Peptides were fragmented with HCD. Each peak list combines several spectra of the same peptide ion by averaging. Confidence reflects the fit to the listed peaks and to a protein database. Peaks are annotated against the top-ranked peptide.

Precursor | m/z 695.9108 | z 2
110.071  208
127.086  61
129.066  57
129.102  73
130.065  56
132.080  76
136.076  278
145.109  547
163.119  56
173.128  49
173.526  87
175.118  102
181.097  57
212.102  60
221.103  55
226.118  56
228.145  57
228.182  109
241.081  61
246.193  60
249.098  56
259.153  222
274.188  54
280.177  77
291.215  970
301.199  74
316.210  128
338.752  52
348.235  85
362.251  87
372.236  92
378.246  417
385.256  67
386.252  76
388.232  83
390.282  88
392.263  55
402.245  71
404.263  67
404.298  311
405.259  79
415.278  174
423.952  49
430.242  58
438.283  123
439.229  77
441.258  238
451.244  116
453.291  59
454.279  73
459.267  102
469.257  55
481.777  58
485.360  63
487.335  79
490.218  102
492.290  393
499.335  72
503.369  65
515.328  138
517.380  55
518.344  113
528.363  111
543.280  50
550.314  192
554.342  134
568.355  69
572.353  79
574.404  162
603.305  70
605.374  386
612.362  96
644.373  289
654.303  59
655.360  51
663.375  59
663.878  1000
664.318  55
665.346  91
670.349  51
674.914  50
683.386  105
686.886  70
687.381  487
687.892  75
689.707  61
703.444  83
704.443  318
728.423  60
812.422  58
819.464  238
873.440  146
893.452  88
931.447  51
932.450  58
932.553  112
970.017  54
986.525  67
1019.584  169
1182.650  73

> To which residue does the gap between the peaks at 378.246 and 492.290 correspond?
A gap of 114.044 fits asparagine (N), residue mass 114.043.

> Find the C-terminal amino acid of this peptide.
That is lysine (K).

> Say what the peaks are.
y1 at 291.215 | y2 at 378.246 | y3 at 492.290 | y4 at 605.374 | y5 at 704.443 | y6 at 819.464 | y7 at 932.553 | y8 at 1019.584 | b1 at 259.153 | b2 at 372.236 | b3 at 459.267 | b4 at 572.353 | b5 at 687.381 | y1-NH3 at 274.188 | b3-H2O at 441.258 | b4-H2O at 554.342 | b5-NH3 at 670.349 | whole tag at 145.109

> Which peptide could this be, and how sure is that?
#1 (+144.10)-NISLDVLNSK(+144.10) | very strong

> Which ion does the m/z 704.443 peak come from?
The annotation at m/z 704.443 is y5, which stands for the last 5 residues (VLNSK), charge 1+.

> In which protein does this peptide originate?
tRNA (guanine(37)-N(1))-methyltransferase (PFI0700c, C0H537), residues 544 to 553.